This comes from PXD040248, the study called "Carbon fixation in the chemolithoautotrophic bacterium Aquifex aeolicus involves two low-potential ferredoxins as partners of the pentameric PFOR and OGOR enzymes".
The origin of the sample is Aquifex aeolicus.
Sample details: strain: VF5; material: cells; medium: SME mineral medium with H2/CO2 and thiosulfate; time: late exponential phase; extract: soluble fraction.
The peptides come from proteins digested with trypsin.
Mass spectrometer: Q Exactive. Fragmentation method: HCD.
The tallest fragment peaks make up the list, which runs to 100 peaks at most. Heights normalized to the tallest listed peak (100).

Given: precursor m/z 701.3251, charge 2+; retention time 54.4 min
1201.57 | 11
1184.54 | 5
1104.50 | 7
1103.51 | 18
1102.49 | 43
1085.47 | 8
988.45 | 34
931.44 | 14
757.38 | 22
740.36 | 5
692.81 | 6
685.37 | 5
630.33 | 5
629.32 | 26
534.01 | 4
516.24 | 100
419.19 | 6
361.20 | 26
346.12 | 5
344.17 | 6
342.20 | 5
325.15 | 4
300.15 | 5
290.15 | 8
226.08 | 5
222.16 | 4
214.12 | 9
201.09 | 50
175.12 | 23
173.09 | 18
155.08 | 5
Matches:
* AEVNGC(+71.04)QLPEDR | 90%
Modified residues: propionamide on C6
Elemental formula: C56H92N18O22S
Theoretical neutral mass: 1400.6354 Da
Precursor error: +0.2 ppm
Share of listed intensity explained: 81%
Protein: Glycine cleavage system H protein 5 (gcvH5, O66720)
Taxon: Aquifex aeolicus
Peak labels:
- y4, 516.24
- b2, 201.09
- y9, 1102.49
- y8, 988.45
- y5, 629.32
- y1, 175.12
- y6, 757.38
- a2, 173.09
- y7, 931.44
- y10, 1201.57
- int. VN, 214.12
- y9-NH3, 1085.47
- y2, 290.15
- prec-NH3^2, 692.81
- y3, 419.19
- b3, 300.15
- y6-NH3, 740.36
- int. NGC(+71.04), 346.12
- y10-NH3, 1184.54